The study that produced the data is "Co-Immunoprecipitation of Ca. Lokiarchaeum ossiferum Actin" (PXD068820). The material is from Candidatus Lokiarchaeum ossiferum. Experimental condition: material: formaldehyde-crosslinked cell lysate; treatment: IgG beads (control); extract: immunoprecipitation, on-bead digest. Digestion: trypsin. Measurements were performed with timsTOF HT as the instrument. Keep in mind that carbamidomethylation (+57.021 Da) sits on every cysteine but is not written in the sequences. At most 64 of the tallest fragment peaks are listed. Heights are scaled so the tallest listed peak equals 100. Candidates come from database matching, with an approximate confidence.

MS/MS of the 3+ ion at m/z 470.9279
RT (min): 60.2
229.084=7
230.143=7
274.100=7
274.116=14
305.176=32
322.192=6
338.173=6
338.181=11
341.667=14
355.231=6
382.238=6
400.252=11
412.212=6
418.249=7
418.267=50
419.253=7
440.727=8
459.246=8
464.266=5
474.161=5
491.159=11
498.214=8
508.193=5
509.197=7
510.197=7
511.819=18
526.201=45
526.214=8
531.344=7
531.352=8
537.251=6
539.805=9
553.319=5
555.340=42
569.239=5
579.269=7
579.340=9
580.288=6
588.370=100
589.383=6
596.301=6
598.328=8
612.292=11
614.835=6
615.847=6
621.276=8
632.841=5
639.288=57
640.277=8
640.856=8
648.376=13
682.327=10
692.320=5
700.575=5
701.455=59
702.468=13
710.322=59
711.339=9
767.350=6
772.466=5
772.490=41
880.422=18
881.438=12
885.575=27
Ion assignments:
| m/z | ion |
|---|---|
| 305.176 | y3 |
| 418.267 | y4 |
| 531.352 | y5 |
| 588.370 | y6 |
| 701.455 | y7 |
| 772.490 | y8 |
| 885.575 | y9 |
| 511.819 | y10^2 |
| 555.340 | y11^2 |
| 648.376 | y12^2 |
| 526.201 | b4 |
| 639.288 | b5 |
| 710.322 | b6 |
| 412.212 | b7^2 |
| 880.422 | b8 |
| 440.727 | b8^2 |
| 632.841 | b12^2 |
| 400.252 | y4-H2O |
| 508.193 | b4-H2O |
| 621.276 | b5-H2O |
| 692.320 | b6-H2O |
| 274.116 | a2 |
| 682.327 | a6 |
| 338.181 | int. SHI |
| 355.231 | int. IALG |
Interpretation: DWSHIALGLLGTK
Chance of being right: 99%
Close rivals: none found
Modified residues: none; Elemental formula: C65H103N17O18; Mass error: -3.4 ppm; Intensity explained: 69%; Species: Candidatus Lokiarchaeum; Measured neutral mass: 1409.762 Da; Order not fixed by the main ion series: G11-T12